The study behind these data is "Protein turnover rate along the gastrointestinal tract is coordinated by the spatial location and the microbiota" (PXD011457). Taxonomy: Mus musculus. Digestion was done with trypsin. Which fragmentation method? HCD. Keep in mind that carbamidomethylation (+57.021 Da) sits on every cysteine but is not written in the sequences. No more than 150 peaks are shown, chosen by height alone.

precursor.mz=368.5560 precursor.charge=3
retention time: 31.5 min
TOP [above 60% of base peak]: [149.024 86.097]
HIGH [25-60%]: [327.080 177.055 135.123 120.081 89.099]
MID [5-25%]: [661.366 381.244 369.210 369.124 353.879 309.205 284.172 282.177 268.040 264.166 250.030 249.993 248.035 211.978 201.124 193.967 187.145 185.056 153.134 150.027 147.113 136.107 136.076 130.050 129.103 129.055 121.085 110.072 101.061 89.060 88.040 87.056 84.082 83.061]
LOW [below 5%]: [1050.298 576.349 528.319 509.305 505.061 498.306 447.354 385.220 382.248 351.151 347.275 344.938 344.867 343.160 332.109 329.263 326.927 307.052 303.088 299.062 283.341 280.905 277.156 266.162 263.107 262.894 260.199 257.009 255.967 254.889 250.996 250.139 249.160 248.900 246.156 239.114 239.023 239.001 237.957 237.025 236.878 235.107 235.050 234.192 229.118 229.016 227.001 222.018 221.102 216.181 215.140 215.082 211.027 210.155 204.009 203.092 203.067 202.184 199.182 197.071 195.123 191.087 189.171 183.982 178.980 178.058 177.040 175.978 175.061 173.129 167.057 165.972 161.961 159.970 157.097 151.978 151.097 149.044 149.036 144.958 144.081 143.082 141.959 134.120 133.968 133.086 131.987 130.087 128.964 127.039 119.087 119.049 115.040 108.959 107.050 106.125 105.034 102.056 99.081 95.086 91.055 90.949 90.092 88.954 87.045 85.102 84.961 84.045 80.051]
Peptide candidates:
1) K[Label:13C(6)]VINDFVEK[Label:13C(6)]: moderate
Peaks accounted for: y1 153.134; y2 282.177; y3 381.244; y4 528.319; b2 234.192; b3 347.275; b5 576.349; y1-H2O 135.123; y1-NH3 136.107; y2-H2O 264.166; b2-H2O 216.181; b3-H2O 329.263; int IND 343.160; E-H2O immonium 84.045; L/I immonium 86.097; N immonium 87.056; D immonium 88.040; E immonium 102.056; F immonium 120.081; F immonium isotope 121.085; y3 isotope 382.248